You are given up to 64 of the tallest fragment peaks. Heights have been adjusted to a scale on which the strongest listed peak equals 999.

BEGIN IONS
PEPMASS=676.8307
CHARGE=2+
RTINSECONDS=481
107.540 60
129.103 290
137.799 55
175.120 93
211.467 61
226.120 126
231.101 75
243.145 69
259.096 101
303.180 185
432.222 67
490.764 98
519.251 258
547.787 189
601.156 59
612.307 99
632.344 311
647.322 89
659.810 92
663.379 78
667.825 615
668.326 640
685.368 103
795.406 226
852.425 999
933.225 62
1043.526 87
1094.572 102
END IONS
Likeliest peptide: EENKGYLSEQR - 0.99
Mods: none
Theoretical neutral mass: 1351.6368 Da
Cleavages seen: 10 of 10
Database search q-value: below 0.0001
Protein: AMP-dependent synthetase/ligase (DEACI_0033, A0A8S0WV70)
Protein positions: 508-518
Measured neutral mass: 1351.647 Da
Stretches of unproven order: none
Ions assigned: y1 at 175.120; y2 at 303.180; y3 at 432.222; y4 at 519.251; y5 at 632.344; y6 at 795.406; y7 at 852.425; y8++ at 490.764; y9 at 1094.572; y9++ at 547.787; y10++ at 612.307; b2 at 259.096; a2 at 231.101; precursor-H2O++ at 667.825; precursor-NH3++ at 668.326; int. NK at 243.145

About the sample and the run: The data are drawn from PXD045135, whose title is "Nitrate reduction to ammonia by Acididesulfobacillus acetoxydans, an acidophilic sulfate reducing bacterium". Species of origin: Acididesulfobacillus acetoxydans. Conditions of this sample: strain: DSM 29876; material: cells; medium: anoxic basal medium with glycerol and yeast extract; time: mid-exponential phase; treatment: sulfate as electron acceptor (20 mM sulfate). The proteins had been digested by trypsin. Instrument: Orbitrap Exploris 480, HCD.